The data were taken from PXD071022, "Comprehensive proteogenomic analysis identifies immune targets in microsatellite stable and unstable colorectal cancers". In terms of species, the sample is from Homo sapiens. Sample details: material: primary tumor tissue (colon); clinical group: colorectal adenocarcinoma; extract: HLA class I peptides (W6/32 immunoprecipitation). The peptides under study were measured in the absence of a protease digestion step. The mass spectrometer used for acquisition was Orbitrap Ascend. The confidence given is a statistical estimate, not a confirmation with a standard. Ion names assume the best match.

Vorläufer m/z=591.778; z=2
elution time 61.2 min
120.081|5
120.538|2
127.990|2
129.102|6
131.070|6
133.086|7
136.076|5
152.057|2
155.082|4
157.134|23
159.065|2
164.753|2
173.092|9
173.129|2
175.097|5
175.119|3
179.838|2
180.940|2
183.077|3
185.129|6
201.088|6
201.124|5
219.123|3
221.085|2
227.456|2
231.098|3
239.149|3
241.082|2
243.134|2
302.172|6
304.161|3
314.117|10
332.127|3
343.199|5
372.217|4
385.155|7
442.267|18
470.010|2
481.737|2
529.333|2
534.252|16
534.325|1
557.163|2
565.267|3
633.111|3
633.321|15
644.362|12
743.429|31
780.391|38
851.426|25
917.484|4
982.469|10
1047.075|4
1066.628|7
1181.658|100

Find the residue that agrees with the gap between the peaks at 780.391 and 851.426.
The gap equals 71.035 and corresponds to alanine (A), which has a residue mass of 71.037.

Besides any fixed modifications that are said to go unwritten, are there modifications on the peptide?
No, none to report.

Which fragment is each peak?
y(6) 780.391, y(7) 851.426, y(4) 534.252, y(5) 633.321, y(8) 982.469, b(3)-H2O 314.117, a(2) 173.092, b(4)-H2O 385.155, b(2) 201.088, F immonium 120.081, y(2) 304.161, b(2)-H2O 183.077, y(1) 175.119, b(3) 332.127

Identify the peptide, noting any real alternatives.
EAMAFVTEER
How sure: 99%
Runners-up: none found

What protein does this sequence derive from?
Short transient receptor potential channel 4-associated protein (TRPC4AP, Q8TEL6), residues 108 to 117.

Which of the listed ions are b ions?
b2 and b3.

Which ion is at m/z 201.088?
The peak at m/z 201.088 belongs to b(2), i.e. the first 2 residues (EA), charge 1+.

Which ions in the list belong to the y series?
y1, y2, y4, y5, y6, y7 and y8.